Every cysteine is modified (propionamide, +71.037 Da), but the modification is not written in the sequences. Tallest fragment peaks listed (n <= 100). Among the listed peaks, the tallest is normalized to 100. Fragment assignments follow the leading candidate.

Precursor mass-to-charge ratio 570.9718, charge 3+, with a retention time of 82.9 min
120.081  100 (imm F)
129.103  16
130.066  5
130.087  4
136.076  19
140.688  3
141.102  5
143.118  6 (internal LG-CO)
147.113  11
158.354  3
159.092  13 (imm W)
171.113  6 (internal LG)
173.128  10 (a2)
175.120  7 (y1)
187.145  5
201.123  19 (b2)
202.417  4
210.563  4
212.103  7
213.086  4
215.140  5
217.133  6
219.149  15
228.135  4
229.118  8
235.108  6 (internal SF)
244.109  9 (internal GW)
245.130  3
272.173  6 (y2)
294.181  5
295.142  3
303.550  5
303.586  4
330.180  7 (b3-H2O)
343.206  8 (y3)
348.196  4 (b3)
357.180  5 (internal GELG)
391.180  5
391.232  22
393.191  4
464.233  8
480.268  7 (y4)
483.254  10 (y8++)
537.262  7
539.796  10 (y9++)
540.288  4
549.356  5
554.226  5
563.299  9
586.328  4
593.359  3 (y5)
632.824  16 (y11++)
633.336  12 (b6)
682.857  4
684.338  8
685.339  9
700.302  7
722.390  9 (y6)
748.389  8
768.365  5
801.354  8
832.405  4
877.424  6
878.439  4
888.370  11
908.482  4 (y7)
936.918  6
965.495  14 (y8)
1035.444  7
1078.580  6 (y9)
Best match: LSFVGELGWELHAPR (prob. 0.99)
PTMs: none
Calculated mass: 1709.8889 Da
Mass error: +2.7 ppm
Protein match: Sarcosine dehydrogenase (SARDH, E1BB28)
Residues: 728-742
Taxon: Bos taurus
Observed mass: 1709.894 Da
Stretches of unproven order: L1-S2, G5-E6

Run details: Material from Bos taurus was analysed. Sample details: strain: German Holstein; material: kidney cortex and medulla; medium: total mixed ration, 15% crude protein. The protease used was trypsin. The spectra were recorded on Q Exactive HF.